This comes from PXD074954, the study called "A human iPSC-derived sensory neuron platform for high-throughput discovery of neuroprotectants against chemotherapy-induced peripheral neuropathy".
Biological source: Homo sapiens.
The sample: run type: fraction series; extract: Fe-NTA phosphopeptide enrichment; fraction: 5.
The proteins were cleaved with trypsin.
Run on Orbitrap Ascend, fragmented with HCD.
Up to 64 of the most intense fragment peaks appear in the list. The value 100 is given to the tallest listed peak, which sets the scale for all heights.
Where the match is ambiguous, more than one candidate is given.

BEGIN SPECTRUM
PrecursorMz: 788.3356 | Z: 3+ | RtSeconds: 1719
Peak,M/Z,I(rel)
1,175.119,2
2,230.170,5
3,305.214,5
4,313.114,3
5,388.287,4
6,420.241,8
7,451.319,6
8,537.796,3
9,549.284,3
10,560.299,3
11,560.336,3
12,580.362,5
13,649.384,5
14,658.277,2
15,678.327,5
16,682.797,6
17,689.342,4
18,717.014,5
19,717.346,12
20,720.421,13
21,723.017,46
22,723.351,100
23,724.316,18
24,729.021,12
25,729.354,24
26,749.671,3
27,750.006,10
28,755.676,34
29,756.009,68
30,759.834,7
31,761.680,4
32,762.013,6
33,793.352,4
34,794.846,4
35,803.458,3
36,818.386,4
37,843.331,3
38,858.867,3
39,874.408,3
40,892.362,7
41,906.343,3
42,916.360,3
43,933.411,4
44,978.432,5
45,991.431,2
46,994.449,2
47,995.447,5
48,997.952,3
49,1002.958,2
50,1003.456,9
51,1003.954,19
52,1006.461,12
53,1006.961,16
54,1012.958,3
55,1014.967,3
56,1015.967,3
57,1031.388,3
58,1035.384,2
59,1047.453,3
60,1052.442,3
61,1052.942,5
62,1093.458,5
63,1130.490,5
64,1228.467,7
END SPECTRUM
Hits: {"(tmtpro)-DEENGEDRDT(ph)AS(ph)EK(tmtpro)": "99%"}
Modified residues: a TMTpro tag on the N-terminus, phosphorylation on T10, phosphorylation on S12 and a TMTpro tag on K14; Formula: C76[13C]14H147N21[15N]4O44P2; Theoretical neutral mass: 2361.9860 Da; Matched intensity: 37%; Bonds covered: 8 of 13; Source protein: WD repeat-containing protein 43 (WDR43, Q15061)
Assigned peaks:
m/z 305.214: cleaved tag
m/z 420.241: b1
m/z 451.319: y1
m/z 549.284: b2
m/z 580.362: y2
m/z 649.384: y3-H3PO4
m/z 678.327: b3
m/z 682.797: b9 2+
m/z 720.421: y4-H3PO4
m/z 724.316: b10-H3PO4 2+
m/z 729.354: y3-H2O
m/z 755.676: p-H3PO4 3+
m/z 756.009: p-H3PO4 3+ M+1
m/z 759.834: b11-H3PO4 2+
m/z 858.867: y12-H3PO4 2+
m/z 978.432: b6
m/z 1093.458: b7